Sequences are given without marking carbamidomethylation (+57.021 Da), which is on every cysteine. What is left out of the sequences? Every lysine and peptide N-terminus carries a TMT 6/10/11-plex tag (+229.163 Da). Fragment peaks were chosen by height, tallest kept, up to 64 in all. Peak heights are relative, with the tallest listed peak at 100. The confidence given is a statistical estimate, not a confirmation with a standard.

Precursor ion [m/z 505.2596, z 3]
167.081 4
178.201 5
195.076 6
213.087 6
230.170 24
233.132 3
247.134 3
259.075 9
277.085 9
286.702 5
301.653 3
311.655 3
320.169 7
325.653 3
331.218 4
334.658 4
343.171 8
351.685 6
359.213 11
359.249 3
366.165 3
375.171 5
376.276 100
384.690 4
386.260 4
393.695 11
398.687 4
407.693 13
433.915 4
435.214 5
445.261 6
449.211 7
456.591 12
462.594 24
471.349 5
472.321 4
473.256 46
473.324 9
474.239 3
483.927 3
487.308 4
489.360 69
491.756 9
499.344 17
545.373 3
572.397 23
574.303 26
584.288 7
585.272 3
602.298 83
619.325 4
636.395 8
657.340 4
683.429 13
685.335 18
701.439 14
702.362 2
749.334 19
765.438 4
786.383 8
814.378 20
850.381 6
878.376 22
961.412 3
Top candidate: ENEM[Oxidation]EM[Oxidation]IK
Confidence: 0.99
Other possibilities: n/a
PTMs: oxidation on M4 and oxidation on M6 | Chemical formula: C57[13C]8H110N12[15N]2O22S2 | Precursor mass error: +0.0 ppm | Cleavages seen: 7 of 7 | Protein match: Cholinesterase (Bche, Q03311) | Protein positions: 284-291 | Order taken from the database: none
What each peak is: {"230.170": "intact tag", "259.075": "internal EM[Oxidation]-H2O", "277.085": "internal EM[Oxidation]", "331.218": "a1", "359.213": "b1", "359.249": "y1-NH3", "376.276": "y1", "445.261": "a2", "471.349": "y2-H2O", "473.256": "b2", "483.927": "parent-CH4SO+++", "489.360": "y2", "572.397": "y3-CH4SO", "574.303": "a3", "584.288": "b3-H2O", "585.272": "b3-NH3", "602.298": "b3", "636.395": "y3", "685.335": "b4-CH4SO", "701.439": "y4-CH4SO", "749.334": "b4", "765.438": "y4", "814.378": "b5-CH4SO", "850.381": "a5", "878.376": "b5", "961.412": "b6-CH4SO"}

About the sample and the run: Organism of origin: Mus musculus. Conditions of this sample: run type: fraction series; material: liver; genotype: Hlcs floxed; time: 24 h fasted; tmt mix: eGFP-injected control and iCre-injected Hlcs liver knockout; fraction: 7. Digestion of the proteins employed trypsin. Instrument: Orbitrap Fusion Lumos, HCD.